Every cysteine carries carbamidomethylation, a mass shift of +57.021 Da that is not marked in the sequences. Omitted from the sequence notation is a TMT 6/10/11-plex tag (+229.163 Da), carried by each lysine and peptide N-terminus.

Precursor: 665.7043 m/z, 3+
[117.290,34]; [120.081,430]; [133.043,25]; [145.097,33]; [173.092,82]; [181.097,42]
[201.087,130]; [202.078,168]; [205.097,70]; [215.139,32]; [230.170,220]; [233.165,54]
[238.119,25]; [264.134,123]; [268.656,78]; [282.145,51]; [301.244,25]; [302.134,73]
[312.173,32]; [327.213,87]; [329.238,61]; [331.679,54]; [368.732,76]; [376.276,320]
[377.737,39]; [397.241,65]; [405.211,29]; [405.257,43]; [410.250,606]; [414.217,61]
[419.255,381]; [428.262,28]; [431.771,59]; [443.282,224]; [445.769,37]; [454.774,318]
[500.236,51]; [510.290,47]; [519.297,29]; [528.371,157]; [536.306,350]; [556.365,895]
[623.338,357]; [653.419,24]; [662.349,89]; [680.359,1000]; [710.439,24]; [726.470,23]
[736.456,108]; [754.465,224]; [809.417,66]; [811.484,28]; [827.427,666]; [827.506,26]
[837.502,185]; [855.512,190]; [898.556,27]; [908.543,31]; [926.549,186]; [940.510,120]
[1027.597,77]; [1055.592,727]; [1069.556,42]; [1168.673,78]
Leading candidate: VNLPTTAEIFGSCK
Probability correct: 99%
Chemical formula: C83[13C]8H149N19[15N]2O26S
Theoretical neutral mass: 1994.0912 Da
Mass error: -0.1 ppm
Matched intensity: 76%
Cleavages seen: 13 of 13
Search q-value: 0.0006
Observed mass: 1994.091 Da
Peak labels: 376.276 -> y(1), 536.306 -> y(2), 268.656 -> y(2)^2, 623.338 -> y(3), 312.173 -> y(3)^2, 680.359 -> y(4), 827.427 -> y(5), 414.217 -> y(5)^2, 940.510 -> y(6), 1069.556 -> y(7), 329.238 -> b(1), 443.282 -> b(2), 556.365 -> b(3), 653.419 -> b(4), 754.465 -> b(5), 855.512 -> b(6), 926.549 -> b(7), 1055.592 -> b(8), 1168.673 -> b(9), 662.349 -> y(4)-18, 331.679 -> y(4)-18^2, 809.417 -> y(5)-18, 405.211 -> y(5)-18^2, 736.456 -> b(5)-18, 837.502 -> b(6)-18, 908.543 -> b(7)-18, 301.244 -> a(1), 528.371 -> a(3), 726.470 -> a(5), 898.556 -> a(7), 1027.597 -> a(8), 145.097 -> internal TA-28, 173.092 -> internal TA, 201.087 -> internal AE, 205.097 -> internal FG, 302.134 -> internal TAE, 500.236 -> internal PTTAE, 120.081 -> F immonium, 133.043 -> C(cam) immonium, 230.170 -> whole tag

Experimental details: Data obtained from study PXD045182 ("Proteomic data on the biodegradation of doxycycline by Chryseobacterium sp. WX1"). The sample originates from Chryseobacterium sp. P567. Recorded for this sample: strain: WX1; material: cells; time: 24 h; medium: doxycycline degradation medium. The proteins were cleaved with trypsin. The spectra come from Orbitrap Exploris 480, and fragmentation was by HCD.